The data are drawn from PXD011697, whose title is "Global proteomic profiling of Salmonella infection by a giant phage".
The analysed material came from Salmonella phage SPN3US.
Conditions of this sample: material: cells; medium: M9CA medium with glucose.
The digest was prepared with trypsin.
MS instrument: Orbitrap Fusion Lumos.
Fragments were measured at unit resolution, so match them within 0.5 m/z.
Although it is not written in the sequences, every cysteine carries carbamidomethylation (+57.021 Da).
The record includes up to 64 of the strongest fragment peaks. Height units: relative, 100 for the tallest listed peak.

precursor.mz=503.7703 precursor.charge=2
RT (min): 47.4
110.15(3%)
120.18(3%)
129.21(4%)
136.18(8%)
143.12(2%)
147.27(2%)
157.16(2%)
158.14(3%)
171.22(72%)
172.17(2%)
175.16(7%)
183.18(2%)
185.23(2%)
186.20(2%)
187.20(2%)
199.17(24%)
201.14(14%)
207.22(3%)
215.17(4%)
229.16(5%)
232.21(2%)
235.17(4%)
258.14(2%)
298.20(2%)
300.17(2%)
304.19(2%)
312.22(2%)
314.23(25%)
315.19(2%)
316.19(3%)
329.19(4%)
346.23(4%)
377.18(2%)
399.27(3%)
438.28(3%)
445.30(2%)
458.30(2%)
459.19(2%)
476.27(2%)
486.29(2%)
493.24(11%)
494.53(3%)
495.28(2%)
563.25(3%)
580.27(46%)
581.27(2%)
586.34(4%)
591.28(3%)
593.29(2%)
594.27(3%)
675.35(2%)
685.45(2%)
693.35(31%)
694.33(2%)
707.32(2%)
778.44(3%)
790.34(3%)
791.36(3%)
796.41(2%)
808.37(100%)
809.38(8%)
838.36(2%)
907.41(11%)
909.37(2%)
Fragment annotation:
y1 +R: 175.16
y2 +G: 232.21
y3 +N: 346.23
y4 +F: 493.24
y5 +S: 580.27
y6 +I: 693.35
y7 +D: 808.37
y8 +V: 907.41
b2 +VV: 199.17
b3 +D: 314.23
y1-H2O: 157.16
y1-NH3: 158.14
y2-NH3: 215.17
y3-NH3: 329.19
y4-NH3: 476.27
y5-NH3: 563.25
y6-H2O: 675.35
y7-H2O: 790.34
y7-NH3: 791.36
a2: 171.22
a4: 399.27
imm F: 120.18
y5 M+1: 581.27
y6 M+1: 694.33
y7 M+1: 809.38
Proposed sequence: VVDISFNGR, probability 0.99
PTMs: none
Chemical formula: C44H71N13O14
Theoretical neutral mass: 1005.5243 Da
Bonds covered: 8 of 8
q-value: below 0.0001
From protein: Uncharacterized protein (SPN3US_0181, G5DES4)
Location: 76-84
Observed mass: 1005.526 Da
Order not shown by the fragments: none